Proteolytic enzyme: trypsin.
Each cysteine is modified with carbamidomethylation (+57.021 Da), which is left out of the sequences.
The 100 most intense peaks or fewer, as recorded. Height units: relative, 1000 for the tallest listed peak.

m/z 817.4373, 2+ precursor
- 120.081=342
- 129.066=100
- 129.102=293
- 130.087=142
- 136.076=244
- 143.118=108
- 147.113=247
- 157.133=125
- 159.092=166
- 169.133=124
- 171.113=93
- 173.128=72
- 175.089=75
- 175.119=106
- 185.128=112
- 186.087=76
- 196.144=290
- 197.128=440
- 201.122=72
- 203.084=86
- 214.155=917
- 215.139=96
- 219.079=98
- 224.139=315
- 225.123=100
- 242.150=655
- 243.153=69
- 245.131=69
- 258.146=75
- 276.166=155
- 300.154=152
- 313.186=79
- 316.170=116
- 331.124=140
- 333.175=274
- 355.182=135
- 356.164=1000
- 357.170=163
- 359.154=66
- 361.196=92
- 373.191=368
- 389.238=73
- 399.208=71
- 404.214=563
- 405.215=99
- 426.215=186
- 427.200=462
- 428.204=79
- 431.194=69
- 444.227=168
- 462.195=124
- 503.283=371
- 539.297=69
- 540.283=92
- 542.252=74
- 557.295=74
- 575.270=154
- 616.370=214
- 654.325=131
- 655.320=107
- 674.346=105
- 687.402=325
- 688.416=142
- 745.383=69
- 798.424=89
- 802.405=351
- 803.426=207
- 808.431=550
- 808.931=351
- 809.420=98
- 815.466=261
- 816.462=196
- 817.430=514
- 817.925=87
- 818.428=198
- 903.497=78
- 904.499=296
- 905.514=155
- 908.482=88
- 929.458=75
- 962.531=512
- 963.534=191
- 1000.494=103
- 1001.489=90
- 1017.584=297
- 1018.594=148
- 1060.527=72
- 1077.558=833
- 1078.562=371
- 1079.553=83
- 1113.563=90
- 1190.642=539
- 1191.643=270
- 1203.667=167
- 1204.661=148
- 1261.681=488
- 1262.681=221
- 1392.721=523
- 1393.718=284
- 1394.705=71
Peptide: QLMALDFQALVAGEK
Match confidence: firm, 99%
Theoretical neutral mass: 1632.8545 Da
Precursor mass error: +3.4 ppm
Intensity explained: 73%
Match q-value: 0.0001
Measured neutral mass: 1632.860 Da
Labelled peaks: 356.164 is b3-NH3 | 214.155 is a2 | 1077.558 is y10 | 242.150 is b2 | 404.214 is y4 | 808.431 is p-H2O++ | 1190.642 is y11 | 1392.721 is y13 | 817.430 is p++ | 962.531 is y9 | 1261.681 is y12 | 427.200 is b4-NH3 | 1078.562 is y10 M+1 | 503.283 is y5 | 373.191 is b3 | 808.931 is p-H2O++ M+1 | 120.081 is immonium F | 687.402 is y7 | 224.139 is b2-H2O | 129.102 is y1-H2O | 1393.718 is y13 M+1 | 333.175 is y3 | 1191.643 is y11 M+1 | 815.466 is y8 | 147.113 is y1 | 1262.681 is y12 M+1 | 616.370 is y6 | 816.462 is y8 M+1 | 963.534 is y9 M+1 | 426.215 is b4-H2O | 444.227 is b4 | 357.170 is b3-NH3 M+1 | 300.154 is int(ALD) | 130.087 is y1-NH3 | 355.182 is b3-H2O | 654.325 is b6-H2O | 157.133 is int(AL-CO) | 462.195 is int(DFQA) | 316.170 is int(LMA) | 185.128 is int(AL) | 143.118 is int(VA-CO) | 1000.494 is b9-H2O | 225.123 is b2-NH3 | 129.066 is int(AG) | 405.215 is y4 M+1 | 171.113 is int(VA) | 540.283 is b5-NH3 | 1001.489 is b9-H2O M+1 | 817.925 is p++ M+1 | 203.084 is int(MA) | 428.204 is b4-NH3 M+1 | 313.186 is int(QAL) | 258.146 is y2-H2O | 175.089 is int(MA-CO) | 929.458 is b8-H2O | 1060.527 is y10-NH3 | 245.131 is int(LM) | 539.297 is b5-H2O | 243.153 is b2 M+1 | 431.194 is int(MALD)